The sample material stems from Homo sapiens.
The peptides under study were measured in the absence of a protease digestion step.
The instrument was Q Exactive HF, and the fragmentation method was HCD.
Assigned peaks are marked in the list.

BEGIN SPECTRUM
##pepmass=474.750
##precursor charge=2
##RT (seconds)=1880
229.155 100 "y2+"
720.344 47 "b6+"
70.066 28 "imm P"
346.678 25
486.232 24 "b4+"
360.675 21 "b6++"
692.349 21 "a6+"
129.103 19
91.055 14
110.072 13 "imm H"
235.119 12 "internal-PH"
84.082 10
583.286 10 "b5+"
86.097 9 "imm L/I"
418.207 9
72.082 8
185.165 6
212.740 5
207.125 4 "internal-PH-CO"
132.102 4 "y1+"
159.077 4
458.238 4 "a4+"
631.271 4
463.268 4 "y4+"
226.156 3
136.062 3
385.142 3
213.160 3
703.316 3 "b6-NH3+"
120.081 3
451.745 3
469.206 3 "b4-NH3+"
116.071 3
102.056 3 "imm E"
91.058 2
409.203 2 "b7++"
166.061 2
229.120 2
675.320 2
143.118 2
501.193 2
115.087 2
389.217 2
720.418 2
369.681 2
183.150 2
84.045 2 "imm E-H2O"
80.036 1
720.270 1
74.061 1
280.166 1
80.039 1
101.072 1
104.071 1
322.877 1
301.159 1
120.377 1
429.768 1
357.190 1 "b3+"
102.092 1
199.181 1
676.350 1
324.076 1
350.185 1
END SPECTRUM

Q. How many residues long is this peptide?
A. It contains 8 residues.

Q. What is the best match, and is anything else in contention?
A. REAEPHPL (confidence 90%)

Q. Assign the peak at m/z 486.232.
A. It is b4+ at m/z 486.232: the first 4 residues (REAE), charge 1+.

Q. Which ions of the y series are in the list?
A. y1, y2 and y4.

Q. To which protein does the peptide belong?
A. Protein arginine N-methyltransferase 7 (PRMT7, Q9NVM4), residues 559 to 566.

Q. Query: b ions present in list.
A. b3, b4, b5, b6 and b7.